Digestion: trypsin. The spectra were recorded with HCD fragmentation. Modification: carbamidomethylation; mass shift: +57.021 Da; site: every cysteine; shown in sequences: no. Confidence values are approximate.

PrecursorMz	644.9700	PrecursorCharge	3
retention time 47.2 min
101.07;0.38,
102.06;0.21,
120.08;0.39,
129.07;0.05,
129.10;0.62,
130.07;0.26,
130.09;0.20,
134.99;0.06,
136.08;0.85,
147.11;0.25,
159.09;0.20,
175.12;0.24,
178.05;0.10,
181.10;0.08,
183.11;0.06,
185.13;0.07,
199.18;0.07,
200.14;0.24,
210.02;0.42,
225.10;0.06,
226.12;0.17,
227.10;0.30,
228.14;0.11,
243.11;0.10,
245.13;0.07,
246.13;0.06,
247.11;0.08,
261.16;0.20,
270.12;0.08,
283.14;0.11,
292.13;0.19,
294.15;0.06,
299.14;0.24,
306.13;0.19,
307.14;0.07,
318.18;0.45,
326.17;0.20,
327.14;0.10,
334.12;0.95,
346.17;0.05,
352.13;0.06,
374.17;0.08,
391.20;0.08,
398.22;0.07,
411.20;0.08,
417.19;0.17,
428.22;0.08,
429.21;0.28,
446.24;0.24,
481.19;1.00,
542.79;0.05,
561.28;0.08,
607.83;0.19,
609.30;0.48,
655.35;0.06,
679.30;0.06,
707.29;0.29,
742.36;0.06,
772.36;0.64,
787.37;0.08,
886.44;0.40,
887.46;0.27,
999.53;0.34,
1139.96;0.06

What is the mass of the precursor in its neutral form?
Applying (m/z − 1.00728) × 3 yields 1931.888 Da.

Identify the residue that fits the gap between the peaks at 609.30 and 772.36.
Spacing 163.06 -> tyrosine (Y), residue mass 163.06.

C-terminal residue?
Lysine (K)

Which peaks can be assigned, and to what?
147.11,y1 +K
261.16,y2 +N
318.18,y3 +G
446.24,y4 +Q
609.30,y5 +Y
772.36,y6 +Y
334.12,b2 +M(+15.99)W
481.19,b3 +F
707.29,b5 +PE
129.10,y1-H2O
130.09,y1-NH3
428.22,y4-H2O
429.21,y4-NH3
270.12,b2-CH4SO
417.19,b3-CH4SO
742.36,b6-CH4SO
306.13,a2
679.30,a5
200.14,internal VQ-CO
227.10,internal PE
228.14,internal VQ
243.11,internal QN
245.13,internal FP
292.13,internal YQ
299.14,internal YY-CO
326.17,internal PEV
327.14,internal YY
374.17,internal FPE
391.20,internal NIY
101.07,immonium Q
102.06,immonium E
120.08,immonium F
136.08,immonium Y
159.09,immonium W

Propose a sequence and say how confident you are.
M(+15.99)WFPEVQNIYYQGNK (0.99)

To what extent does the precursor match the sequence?
Compared with the calculated m/z (644.9698), the error amounts to +0.3 ppm.

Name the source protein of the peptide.
Dynein axonemal heavy chain 7 (DNAH7, Q8WXX0), residues 330 to 344.